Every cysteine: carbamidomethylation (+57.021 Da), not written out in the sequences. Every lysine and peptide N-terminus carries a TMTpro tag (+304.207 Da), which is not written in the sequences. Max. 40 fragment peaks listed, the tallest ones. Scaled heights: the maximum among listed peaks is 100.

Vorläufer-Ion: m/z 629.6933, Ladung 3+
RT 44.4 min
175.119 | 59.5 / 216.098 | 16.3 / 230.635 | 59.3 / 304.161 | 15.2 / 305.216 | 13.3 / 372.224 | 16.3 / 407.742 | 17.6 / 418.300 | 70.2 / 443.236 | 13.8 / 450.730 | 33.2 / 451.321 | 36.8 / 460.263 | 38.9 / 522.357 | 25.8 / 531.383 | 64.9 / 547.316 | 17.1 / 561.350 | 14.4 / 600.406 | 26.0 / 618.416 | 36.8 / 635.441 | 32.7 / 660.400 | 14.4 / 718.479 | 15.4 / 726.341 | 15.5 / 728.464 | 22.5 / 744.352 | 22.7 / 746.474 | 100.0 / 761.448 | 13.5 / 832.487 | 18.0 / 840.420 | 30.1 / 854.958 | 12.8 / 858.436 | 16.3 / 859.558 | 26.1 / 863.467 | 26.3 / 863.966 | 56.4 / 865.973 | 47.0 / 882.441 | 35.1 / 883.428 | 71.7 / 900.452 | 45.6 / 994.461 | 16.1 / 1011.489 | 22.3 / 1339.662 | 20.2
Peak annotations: 175.119: y1; 216.098: int(SQ); 230.635: y3++; 304.161: y2; 305.216: whole tag; 418.300: b1; 443.236: y3-NH3; 450.730: y7++; 460.263: y3; 531.383: b2; 600.406: b3-H2O; 618.416: b3; 718.479: a4; 726.341: int(PEVDRE); 728.464: b4-H2O; 746.474: b4; 859.558: b5; 882.441: y7-H2O; 883.428: y7-NH3; 900.452: y7; 1011.489: y8-NH3; 1339.662: y11-NH3
Putative IDs:
* LISQIQPEVDRER, probability 99%
Molecular formula: C75[13C]7H140N22[15N]2O26
Theoretical neutral mass: 1886.0546 Da
Precursor error: +1.8 ppm
Backbone bonds with an ion: 9 of 12
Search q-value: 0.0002
Source protein: Lymphoid-specific helicase (HELLS, Q9NRZ9)
Location: 531-543
Protein's organism: Homo sapiens
Order taken from the database: P7-D10

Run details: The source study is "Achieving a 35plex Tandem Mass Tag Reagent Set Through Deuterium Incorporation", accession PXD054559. The specimen is from Homo sapiens. Experimental condition: material: cells. Cleavage enzyme: trypsin. Ions fragmented via HCD.